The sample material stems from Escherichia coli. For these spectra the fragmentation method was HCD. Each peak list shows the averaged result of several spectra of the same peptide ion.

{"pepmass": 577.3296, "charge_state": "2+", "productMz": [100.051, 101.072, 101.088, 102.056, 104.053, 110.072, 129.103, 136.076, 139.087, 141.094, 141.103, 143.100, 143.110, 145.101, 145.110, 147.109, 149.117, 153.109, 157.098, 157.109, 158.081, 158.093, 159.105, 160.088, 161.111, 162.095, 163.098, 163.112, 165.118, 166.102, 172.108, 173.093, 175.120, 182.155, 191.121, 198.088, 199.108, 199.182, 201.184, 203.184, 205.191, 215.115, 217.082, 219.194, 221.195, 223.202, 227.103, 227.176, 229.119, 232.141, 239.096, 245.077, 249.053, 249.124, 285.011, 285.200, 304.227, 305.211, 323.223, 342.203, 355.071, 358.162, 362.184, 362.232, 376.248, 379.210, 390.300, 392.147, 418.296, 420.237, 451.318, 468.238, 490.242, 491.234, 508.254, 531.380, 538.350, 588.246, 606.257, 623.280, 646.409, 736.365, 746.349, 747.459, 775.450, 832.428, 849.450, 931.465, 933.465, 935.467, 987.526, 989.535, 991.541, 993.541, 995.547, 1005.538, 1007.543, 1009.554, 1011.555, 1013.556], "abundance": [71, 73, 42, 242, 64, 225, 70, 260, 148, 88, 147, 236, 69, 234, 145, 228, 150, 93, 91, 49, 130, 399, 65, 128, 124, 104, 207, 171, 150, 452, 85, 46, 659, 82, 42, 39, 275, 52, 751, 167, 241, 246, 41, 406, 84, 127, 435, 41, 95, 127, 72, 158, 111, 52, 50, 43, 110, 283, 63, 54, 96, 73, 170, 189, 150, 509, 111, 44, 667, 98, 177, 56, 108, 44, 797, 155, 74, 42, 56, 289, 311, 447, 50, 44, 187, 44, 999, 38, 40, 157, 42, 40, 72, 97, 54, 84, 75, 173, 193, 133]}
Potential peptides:
1. (itraq8)-LIDEFGR (0.99)
Modifications: an iTRAQ 8-plex tag on the N-terminus; Elemental formula: C45[13C]7H84N13[15N]O15; Matched intensity: 35%; Backbone bonds with an ion: 6 of 6; Protein: DNA-directed RNA polymerase subunit beta' (rpoC, P0A8T7); Location: 984-990; Species: Escherichia coli; Order not fixed by the main ion series: none
Assigned peaks:
175.120 → y1
232.141 → y2
379.210 → y3
508.254 → y4
623.280 → y5
736.365 → y6
418.296 → b1
531.380 → b2
646.409 → b3
775.450 → b4
157.109 → y1-H2O
158.093 → y1-NH3
215.115 → y2-NH3
362.184 → y3-NH3
490.242 → y4-H2O
606.257 → y5-NH3
390.300 → a1
747.459 → a4
358.162 → internal-IDE
392.147 → internal-DEF
102.056 → Imm-E
305.211 → cleaved tag